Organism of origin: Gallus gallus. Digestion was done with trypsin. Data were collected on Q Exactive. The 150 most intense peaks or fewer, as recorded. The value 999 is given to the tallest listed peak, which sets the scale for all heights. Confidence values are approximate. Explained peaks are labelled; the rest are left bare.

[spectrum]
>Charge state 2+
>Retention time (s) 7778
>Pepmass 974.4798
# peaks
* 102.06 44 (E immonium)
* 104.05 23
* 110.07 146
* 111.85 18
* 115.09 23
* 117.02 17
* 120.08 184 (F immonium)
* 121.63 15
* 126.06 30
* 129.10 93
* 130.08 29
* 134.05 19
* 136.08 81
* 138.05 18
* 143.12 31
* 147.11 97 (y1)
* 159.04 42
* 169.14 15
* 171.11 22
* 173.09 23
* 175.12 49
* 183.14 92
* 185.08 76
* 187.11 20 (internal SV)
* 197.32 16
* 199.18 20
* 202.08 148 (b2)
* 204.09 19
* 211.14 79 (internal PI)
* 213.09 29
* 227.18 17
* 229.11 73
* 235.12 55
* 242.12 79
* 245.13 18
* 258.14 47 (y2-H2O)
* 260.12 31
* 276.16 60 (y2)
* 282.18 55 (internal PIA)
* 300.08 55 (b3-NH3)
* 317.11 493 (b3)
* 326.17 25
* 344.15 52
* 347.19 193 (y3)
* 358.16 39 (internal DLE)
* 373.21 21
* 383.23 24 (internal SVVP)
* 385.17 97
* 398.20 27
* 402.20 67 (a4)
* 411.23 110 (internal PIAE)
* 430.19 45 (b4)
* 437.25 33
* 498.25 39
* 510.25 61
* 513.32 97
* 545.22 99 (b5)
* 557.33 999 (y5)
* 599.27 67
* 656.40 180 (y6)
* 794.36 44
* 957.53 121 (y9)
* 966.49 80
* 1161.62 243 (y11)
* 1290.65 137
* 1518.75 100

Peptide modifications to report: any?
Nope.

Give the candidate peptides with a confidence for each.
#1 SNDIDLEGFDSVVPIAEK (prob. 99%)

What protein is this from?
SH3 domain-containing kinase-binding protein 1 (RCJMB04_1g20, Q5ZMQ7), residues 532 to 549; the same sequence is also encoded elsewhere (other genes: 1).

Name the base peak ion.
The annotation at m/z 557.33 is y5, which stands for the last 5 residues (PIAEK), charge 1+.

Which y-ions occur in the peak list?
y1, y2, y3, y5, y6, y9 and y11.

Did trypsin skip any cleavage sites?
No missed cleavages.